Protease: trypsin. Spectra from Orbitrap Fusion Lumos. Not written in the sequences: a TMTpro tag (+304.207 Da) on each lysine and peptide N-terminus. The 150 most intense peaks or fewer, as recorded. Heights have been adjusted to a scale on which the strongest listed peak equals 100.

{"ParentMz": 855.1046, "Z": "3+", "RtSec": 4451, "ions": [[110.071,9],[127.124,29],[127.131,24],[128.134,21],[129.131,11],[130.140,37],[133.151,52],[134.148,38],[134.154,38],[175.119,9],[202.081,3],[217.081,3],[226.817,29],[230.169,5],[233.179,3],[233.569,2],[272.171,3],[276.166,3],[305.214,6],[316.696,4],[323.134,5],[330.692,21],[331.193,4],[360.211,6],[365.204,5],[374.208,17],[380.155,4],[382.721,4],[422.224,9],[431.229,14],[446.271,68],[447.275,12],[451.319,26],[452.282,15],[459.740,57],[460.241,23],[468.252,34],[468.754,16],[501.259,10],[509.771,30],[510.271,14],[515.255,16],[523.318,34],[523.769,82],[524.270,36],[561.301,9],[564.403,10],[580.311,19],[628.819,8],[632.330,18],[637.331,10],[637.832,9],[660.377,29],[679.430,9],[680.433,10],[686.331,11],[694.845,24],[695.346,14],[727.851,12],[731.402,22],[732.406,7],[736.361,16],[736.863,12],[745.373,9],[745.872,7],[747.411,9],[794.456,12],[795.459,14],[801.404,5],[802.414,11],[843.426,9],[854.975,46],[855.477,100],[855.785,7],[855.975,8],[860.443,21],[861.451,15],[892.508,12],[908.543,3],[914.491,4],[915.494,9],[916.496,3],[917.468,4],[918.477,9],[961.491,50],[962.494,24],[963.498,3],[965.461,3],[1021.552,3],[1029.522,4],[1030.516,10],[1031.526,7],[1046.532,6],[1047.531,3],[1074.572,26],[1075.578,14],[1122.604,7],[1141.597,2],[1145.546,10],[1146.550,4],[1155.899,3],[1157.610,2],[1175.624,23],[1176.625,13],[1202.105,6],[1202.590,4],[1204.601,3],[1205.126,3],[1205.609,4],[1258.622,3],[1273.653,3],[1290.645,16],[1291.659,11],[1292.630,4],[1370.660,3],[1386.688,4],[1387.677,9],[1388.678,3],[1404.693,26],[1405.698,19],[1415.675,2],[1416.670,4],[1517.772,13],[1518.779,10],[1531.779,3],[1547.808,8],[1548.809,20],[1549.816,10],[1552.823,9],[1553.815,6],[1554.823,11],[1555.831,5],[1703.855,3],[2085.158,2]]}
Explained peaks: 110.071 imm. H, 127.124 reporter, 127.131 reporter, 128.134 reporter, 129.131 reporter, 130.140 reporter, 133.151 reporter, 134.148 reporter, 134.154 reporter, 175.119 y1, 202.081 int SN, 217.081 int DT, 305.214 cleaved tag, 330.692 b3(2+), 331.193 b3(2+) 13C, 365.204 b4-18(2+), 374.208 b4(2+), 422.224 b5-18(2+), 431.229 b5(2+), 446.271 y4, 447.275 y4 13C, 452.282 b1, 459.740 b6(2+), 460.241 b6(2+) 13C, 515.255 b7-17(2+), 523.318 b2, 523.769 b7(2+), 524.270 b7(2+) 13C, 561.301 y5, 580.311 b8(2+), 628.819 b9-17(2+), 632.330 y6, 637.331 b9(2+), 637.832 b9(2+) 13C, 660.377 b3, 686.331 b10-17(2+), 694.845 b10(2+), 695.346 b10(2+) 13C, 731.402 y7, 732.406 y7 13C, 736.361 b11-18(2+), 736.863 b11-18(2+) 13C, 745.373 b11(2+), 745.872 b11(2+) 13C, 747.411 b4, 843.426 y8-17, 860.443 y8, 861.451 y8 13C, 918.477 b6, 961.491 y9, 962.494 y9 13C, 963.498 y9 13C2, 1046.532 b7, 1047.531 b7 13C, 1074.572 y10, 1075.578 y10 13C, 1141.597 b8-18, 1157.610 y11-18, 1175.624 y11, 1176.625 y11 13C, 1273.653 b9, 1290.645 y12, 1291.659 y12 13C, 1370.660 b10-18, 1386.688 y13-18, 1387.677 y13-17, 1388.678 y13-17 13C, 1404.693 y13, 1405.698 y13 13C, 1517.772 y14, 1518.779 y14 13C, 1703.855 b13
Likeliest peptide: FAHSNGQLNDTLTEVADGTLR - 0.99
Modifications: only the fixed ones
Formula: C103[13C]7H176N30[15N]2O38
Calculated monoisotopic mass: 2562.2999 Da
Explained intensity: 66%
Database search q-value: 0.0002
Precursor neutral mass: 2562.292 Da
Order not fixed by the main ion series: G18-L20